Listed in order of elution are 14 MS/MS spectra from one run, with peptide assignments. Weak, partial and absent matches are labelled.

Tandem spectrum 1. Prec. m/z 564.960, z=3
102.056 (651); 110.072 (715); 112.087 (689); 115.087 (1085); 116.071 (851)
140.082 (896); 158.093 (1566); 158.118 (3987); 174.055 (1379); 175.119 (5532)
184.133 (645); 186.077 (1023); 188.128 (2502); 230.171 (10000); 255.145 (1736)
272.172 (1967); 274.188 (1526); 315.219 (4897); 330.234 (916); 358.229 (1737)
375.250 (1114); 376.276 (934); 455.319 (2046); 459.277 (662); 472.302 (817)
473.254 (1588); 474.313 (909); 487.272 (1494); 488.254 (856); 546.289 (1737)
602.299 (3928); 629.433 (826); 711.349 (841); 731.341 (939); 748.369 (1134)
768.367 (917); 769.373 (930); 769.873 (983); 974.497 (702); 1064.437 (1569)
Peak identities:
175.119  y1
272.172  y2
629.433  y3
315.219  y3++
546.289  y6++
358.229  b1
487.272  b2
602.299  b3
731.341  b4
1064.437  b6
711.349  b7++
158.093  y1-NH3
255.145  y2-NH3
473.254  y5-NH3++
330.234  a1
459.277  a2
455.319  int. K[TMT6plex]P
102.056  imm E
112.087  imm R-NH3
230.171  intact tag
Sequence: [TMT6plex]-QEDEW[Dioxidation]DK[TMT6plex]PR (0.85)
Elemental formula: C67[13C]8H115N17[15N]2O25 | Backbone bonds with an ion: 7 of 8 | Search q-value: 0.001 | Measured neutral mass: 1691.858 Da

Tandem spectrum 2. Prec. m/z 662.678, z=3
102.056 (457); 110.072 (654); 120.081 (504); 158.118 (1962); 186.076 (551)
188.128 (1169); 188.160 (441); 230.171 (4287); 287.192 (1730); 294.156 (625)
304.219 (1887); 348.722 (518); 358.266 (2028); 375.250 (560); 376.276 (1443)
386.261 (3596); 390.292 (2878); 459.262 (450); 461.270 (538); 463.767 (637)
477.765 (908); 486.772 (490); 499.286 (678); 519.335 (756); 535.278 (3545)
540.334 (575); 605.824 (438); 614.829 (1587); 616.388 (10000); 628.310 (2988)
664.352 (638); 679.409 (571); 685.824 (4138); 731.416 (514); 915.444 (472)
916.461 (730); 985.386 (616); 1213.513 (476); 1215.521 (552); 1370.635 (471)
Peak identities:
376.276  y1
519.335  y2
616.388  y3
731.416  y4
287.192  b1
386.261  b2
540.334  b4
348.722  b5++
477.765  b7++
535.278  b8++
628.310  b10++
1370.635  b11
685.824  b11++
679.409  b5-NH3
358.266  a2
102.056  imm E
230.171  intact tag
Sequence: [TMT6plex]-GVPGREEDADDPE[Methyl]K[TMT6plex] (0.90)
Elemental formula: C78[13C]8H138N20[15N]2O31 | Backbone bonds with an ion: 10 of 13 | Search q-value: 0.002 | Measured neutral mass: 1985.012 Da

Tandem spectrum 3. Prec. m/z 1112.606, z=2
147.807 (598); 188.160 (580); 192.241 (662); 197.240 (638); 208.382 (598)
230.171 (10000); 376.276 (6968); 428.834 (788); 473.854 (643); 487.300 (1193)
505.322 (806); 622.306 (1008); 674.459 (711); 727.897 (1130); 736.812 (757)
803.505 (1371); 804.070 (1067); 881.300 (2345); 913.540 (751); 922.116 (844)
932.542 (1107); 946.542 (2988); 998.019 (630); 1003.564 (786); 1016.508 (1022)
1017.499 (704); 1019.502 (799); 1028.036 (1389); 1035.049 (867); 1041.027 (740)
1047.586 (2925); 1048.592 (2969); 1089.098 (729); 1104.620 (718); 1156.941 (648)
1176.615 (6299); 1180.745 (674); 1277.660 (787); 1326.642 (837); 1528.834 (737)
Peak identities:
376.276  y1
505.322  y2
946.542  y7
1047.586  y8
674.459  b2
803.505  b3
932.542  b4
1176.615  b6
1277.660  b7
487.300  y2-H2O
230.171  intact tag
1048.592  y8 13C
Sequence: [TMT6plex]-SK[TMT6plex]EEEDTPGSSLEK[TMT6plex] via the M+1 peak (0.99)
Elemental formula: C86[13C]12H162N19[15N]3O35 | Backbone bonds with an ion: 7 of 13 | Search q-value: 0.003 | Measured neutral mass: 2223.197 Da (M+1 peak)

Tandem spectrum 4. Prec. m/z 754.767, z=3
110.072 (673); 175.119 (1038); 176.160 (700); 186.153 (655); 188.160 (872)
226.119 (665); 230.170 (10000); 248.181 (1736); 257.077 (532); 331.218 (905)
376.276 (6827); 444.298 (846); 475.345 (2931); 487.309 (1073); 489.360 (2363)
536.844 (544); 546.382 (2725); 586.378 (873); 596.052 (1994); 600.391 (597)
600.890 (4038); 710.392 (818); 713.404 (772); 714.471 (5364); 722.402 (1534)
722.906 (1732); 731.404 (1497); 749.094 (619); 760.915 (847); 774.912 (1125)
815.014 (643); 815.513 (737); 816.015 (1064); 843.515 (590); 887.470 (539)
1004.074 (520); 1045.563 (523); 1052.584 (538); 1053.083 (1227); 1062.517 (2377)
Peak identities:
376.276  y1
489.360  y2
714.471  y4
843.515  y5
600.890  y6++
1062.517  b7
710.392  b8++
774.912  b9++
887.470  b11++
600.391  y3-NH3
749.094  precursor-NH3+++
230.170  intact tag
Sequence: [TMT6plex]-SSSDLK[Succinyl]DK[TMT6plex]EPQLK[TMT6plex] (0.35)
Measured neutral mass: 2261.279 Da

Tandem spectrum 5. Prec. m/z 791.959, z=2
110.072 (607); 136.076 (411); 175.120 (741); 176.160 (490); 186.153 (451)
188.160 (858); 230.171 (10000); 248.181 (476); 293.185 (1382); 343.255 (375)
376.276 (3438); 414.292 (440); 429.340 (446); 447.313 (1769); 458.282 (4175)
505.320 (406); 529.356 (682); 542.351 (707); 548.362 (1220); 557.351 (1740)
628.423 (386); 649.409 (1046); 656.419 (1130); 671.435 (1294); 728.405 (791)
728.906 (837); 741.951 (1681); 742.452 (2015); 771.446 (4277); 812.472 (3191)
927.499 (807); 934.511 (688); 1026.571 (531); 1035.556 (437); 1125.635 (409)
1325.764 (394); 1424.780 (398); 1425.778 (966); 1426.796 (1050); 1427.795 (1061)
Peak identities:
376.276  y1
447.313  y2
548.362  y3
649.409  y4
812.472  y5
927.499  y6
1026.571  y7
1125.635  y8
458.282  b1
557.351  b2
656.419  b3
771.446  b4
934.511  b5
1035.556  b6
529.356  a2
628.423  a3
136.076  imm Y
230.171  intact tag
Sequence: [TMT6plex]-K[Succinyl]VVDYTTAK[TMT6plex] (0.90)
Elemental formula: C66[13C]8H121N13[15N]2O22 | Backbone bonds with an ion: 8 of 8 | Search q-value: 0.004 | Measured neutral mass: 1581.903 Da

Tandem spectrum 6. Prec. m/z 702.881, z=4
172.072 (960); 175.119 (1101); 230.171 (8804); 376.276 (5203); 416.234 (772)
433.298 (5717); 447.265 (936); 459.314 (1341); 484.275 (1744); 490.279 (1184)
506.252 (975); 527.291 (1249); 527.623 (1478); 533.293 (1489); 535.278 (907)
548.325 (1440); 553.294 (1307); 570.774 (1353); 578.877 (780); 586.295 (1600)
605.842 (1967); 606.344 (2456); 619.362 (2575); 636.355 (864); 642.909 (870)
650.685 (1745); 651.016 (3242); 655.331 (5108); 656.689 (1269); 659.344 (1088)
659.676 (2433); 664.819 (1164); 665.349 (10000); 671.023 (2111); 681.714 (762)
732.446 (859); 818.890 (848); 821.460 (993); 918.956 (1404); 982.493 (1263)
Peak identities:
376.276  y1
433.298  y2
548.325  y3
619.362  y4
732.446  y5
535.278  b7++
664.819  b10++
982.493  b13++
655.331  b13+++
484.275  b2-NH3
636.355  int. DK[TMT6plex]Y
230.171  intact tag
Sequence: [TMT6plex]-RDD[Dehydrated]QTLESGDK[TMT6plex]YDIIADGK[TMT6plex] (0.20); or [TMT6plex]-RD[Dehydrated]DQTLESGDK[TMT6plex]YDIIADGK[TMT6plex] (0.05)
Measured neutral mass: 2807.495 Da

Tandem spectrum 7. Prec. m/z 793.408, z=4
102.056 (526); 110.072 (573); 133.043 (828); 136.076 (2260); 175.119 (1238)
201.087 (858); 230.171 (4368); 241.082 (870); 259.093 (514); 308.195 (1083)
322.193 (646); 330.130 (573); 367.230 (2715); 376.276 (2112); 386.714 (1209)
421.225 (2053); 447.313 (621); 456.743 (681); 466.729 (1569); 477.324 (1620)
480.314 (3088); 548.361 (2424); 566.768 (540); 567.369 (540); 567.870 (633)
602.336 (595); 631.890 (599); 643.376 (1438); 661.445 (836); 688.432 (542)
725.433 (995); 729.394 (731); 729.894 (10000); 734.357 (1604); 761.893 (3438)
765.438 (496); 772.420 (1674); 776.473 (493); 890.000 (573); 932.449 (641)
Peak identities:
376.276  y1
477.324  y2
548.361  y3
661.445  y4
776.473  y5
567.369  y6++
631.890  y7++
688.432  y8++
890.000  y12++
367.230  b1
480.314  b2
643.376  b3
322.193  b3++
772.420  b4
386.714  b4++
932.449  b5
466.729  b5++
566.768  b7++
201.087  int. AE
241.082  int. EE-H2O
259.093  int. EE
330.130  int. AEE
602.336  int. EK[TMT6plex]D
102.056  imm E
110.072  imm H
133.043  imm C(cam)
136.076  imm Y
230.171  intact tag
567.870  y6++ 13C
Sequence: [TMT6plex]-HLYEC[Carbamidomethyl]AEEESDNSLEK[TMT6plex]DIATK[TMT6plex] via the M+2 peak (0.99)
Elemental formula: C127[13C]12H221N30[15N]3O48S | Backbone bonds with an ion: 15 of 20 | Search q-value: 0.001 | Measured neutral mass: 3169.603 Da (M+2 peak)

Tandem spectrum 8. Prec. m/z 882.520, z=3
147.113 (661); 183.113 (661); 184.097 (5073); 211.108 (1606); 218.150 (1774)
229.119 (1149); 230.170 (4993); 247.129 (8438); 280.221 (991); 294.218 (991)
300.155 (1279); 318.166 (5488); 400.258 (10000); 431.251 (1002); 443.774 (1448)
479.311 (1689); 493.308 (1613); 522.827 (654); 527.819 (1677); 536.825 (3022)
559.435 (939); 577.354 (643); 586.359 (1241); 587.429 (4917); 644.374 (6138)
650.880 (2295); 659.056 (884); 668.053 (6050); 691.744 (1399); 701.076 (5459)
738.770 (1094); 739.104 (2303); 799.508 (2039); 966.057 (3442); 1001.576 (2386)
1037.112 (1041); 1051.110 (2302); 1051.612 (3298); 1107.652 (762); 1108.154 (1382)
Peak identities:
587.429  b1
294.218  b1++
799.508  b3
400.258  b3++
443.774  b4++
493.308  b5++
536.825  b6++
586.359  b7++
650.880  b8++
527.819  b6-H2O++
577.354  b7-H2O++
559.435  a1
230.170  intact tag
Sequence: [TMT6plex]-K[TMT6plex]PDSVSVETGK[Succinyl]DAVILAK[TMT6plex] via the M+1 peak (0.40)
Measured neutral mass: 2644.538 Da (M+1 peak)

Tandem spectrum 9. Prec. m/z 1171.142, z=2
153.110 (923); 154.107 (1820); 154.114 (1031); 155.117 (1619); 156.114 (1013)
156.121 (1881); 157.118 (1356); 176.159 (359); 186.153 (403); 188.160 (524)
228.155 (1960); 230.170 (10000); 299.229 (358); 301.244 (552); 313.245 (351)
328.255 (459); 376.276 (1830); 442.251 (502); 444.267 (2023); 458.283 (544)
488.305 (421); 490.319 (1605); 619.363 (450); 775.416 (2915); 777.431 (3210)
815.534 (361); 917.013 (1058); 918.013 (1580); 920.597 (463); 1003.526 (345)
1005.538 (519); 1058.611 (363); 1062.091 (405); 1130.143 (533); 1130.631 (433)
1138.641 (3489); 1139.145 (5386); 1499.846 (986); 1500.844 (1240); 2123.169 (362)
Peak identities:
376.276  y1
490.319  y2
619.363  y3
777.431  y5
458.283  b2
815.534  b3
1499.846  b9-CH4SO
1138.641  precursor-CH4SO++
230.170  intact tag
1139.145  precursor-CH4SO++ 13C
1500.844  b9-CH4SO 13C
Sequence: [TMT6plex]-IDK[TMT6plex]LM[Oxidation]IEMDGTENK[TMT6plex] via the M+1 peak (0.45); or [TMT6plex]-IDK[TMT6plex]LMIEM[Oxidation]DGTENK[TMT6plex] via the M+1 peak (0.40)
Measured neutral mass: 2340.269 Da (M+1 peak)

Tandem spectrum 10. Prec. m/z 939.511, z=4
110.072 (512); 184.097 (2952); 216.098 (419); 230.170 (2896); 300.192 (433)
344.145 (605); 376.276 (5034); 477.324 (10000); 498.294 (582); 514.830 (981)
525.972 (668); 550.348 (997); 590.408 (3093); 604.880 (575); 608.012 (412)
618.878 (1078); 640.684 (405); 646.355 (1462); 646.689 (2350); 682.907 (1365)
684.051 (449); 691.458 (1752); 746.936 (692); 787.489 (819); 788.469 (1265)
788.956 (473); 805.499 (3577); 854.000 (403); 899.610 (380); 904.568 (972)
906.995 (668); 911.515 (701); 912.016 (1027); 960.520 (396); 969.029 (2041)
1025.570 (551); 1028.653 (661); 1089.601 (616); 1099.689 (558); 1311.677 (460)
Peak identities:
376.276  y1
477.324  y2
590.408  y3
691.458  y4
805.499  y5
904.568  y6
899.610  b4
1028.653  b5
514.830  b5++
1099.689  b6
550.348  b6++
618.878  b7++
682.907  b8++
746.936  b9++
498.294  b9+++
854.000  b11++
911.515  b12++
608.012  b12+++
969.029  b13++
646.355  b13+++
1025.570  b14++
684.051  b14+++
1089.601  b15++
1311.677  b19++
787.489  y5-H2O
788.469  y5-NH3
960.520  b13-NH3++
216.098  int. NT
344.145  int. DK[Succinyl]
110.072  imm H
230.170  intact tag
646.689  b13+++ 13C
912.016  b12++ 13C
Sequence: [TMT6plex]-K[TMT6plex]ALQEAHQQTLDDLQAEEDK[Succinyl]VNTLTK[TMT6plex] via the M+1 peak (0.90)
Elemental formula: C153[13C]12H272N39[15N]3O56 | Backbone bonds with an ion: 18 of 25 | Measured neutral mass: 3754.015 Da (M+1 peak)

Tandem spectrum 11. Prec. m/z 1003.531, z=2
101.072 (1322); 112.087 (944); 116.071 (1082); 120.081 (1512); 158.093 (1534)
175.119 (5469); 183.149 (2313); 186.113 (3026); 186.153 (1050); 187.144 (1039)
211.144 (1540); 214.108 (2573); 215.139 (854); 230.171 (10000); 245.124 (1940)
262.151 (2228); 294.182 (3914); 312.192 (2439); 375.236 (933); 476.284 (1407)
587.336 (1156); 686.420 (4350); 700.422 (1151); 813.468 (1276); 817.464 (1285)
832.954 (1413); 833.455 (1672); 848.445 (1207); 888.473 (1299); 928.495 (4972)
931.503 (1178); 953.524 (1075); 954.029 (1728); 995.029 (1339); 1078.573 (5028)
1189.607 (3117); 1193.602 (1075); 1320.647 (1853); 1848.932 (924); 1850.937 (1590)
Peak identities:
175.119  y1
262.151  y2
375.236  y3
476.284  y4
686.420  y6
817.464  y7
931.503  y8
1078.573  y9
1193.602  y10
813.468  b5
928.495  b6
1189.607  b8
1320.647  b9
158.093  y1-NH3
245.124  y2-NH3
995.029  precursor-NH3++
183.149  int. PL-CO
187.144  int. LT-CO
211.144  int. PL
215.139  int. LT
294.182  int. PLT-H2O
312.192  int. PLT
101.072  imm Q
112.087  imm R-NH3
120.081  imm F
230.171  intact tag
Sequence: [TMT6plex]-LQGGK[Succinyl]DFNMPLTISR (0.90)
Elemental formula: C85[13C]4H145N22[15N]O27S | Backbone bonds with an ion: 9 of 14 | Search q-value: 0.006 | Measured neutral mass: 2005.047 Da

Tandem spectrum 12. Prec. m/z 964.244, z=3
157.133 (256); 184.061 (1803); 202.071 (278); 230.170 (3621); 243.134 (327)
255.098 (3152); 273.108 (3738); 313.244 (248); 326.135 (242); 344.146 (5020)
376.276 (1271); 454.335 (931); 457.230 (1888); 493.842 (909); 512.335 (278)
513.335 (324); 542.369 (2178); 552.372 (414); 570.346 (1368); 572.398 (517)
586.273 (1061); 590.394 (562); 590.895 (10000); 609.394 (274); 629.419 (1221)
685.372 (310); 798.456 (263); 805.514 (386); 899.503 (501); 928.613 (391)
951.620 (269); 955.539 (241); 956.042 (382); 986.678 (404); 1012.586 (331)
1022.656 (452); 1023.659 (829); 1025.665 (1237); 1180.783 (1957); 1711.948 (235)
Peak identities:
376.276  y1
572.398  y3
629.419  y4
986.678  y5
493.842  y5++
542.369  y6++
1180.783  y7
590.895  y7++
798.456  b12++
457.230  int. LDK[Succinyl]
552.372  int. PPK[TMT6plex]
609.394  int. PPK[TMT6plex]G
805.514  int. PPK[TMT6plex]GPV
230.170  intact tag
Sequence: [TMT6plex]-TAAIEIITLDK[Succinyl]PDPPK[TMT6plex]GPVK[TMT6plex] (0.35)
Measured neutral mass: 2889.710 Da

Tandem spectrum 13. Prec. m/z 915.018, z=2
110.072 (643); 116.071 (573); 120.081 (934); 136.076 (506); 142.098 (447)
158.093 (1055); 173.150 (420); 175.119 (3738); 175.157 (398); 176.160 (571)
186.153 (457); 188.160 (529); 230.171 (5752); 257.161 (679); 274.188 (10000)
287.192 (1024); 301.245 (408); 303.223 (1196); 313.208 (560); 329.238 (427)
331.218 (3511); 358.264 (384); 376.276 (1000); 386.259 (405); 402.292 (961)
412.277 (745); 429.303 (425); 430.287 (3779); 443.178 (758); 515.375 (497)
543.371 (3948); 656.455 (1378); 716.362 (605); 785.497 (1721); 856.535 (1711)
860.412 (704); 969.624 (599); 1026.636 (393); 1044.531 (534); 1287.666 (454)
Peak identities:
175.119  y1
274.188  y2
716.362  y6
860.412  y8
1044.531  y10
331.218  b1
430.287  b2
543.371  b3
656.455  b4
785.497  b5
856.535  b6
969.624  b7
1026.636  b8
158.093  y1-NH3
257.161  y2-NH3
412.277  b2-H2O
303.223  a1
402.292  a2
515.375  a3
443.178  int. PSE[Methyl]D
230.171  intact tag
Sequence: [TMT6plex]-TVLLEALGSPSE[Methyl]DVR (0.70); or [TMT6plex]-TVLLEALGSPSED[Methyl]VR (0.15)
Measured neutral mass: 1828.021 Da

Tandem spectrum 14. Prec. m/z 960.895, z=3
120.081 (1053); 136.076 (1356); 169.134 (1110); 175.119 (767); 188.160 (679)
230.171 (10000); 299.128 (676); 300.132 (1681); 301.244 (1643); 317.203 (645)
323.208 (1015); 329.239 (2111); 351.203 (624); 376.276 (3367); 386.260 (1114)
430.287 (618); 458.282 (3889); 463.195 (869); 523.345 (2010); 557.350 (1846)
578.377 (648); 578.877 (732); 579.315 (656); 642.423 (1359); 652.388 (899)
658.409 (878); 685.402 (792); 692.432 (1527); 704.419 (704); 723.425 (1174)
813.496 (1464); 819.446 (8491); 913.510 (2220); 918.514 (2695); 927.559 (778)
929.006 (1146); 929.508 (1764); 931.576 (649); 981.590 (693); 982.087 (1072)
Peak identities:
376.276  y1
692.432  y9++
981.590  y15++
329.239  b1
458.282  b2
557.350  b3
704.419  b4
819.446  b5
918.514  b6
301.244  a1
430.287  a2
351.203  int. VPGP
579.315  int. PGPVLD
120.081  imm F
230.171  intact tag
982.087  y15++ 13C
Sequence: [TMT6plex]-VEVFDVPGPVLDLK[Succinyl]PVVTNRK[TMT6plex] via the M+1 peak (0.40)
Measured neutral mass: 2879.663 Da (M+1 peak)

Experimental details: The sample material stems from Mus musculus. Conditions of this sample: strain: C57BL/6 background; material: tibialis anterior muscle; health: mixed: healthy and Duchenne muscular dystrophy models; multiplexed genotypes: wild type, mdx, mdx52 (3 mice each); fraction: IEF fraction 37. Digestion of the proteins employed trypsin. Instrument: Q Exactive; fragmentation: HCD.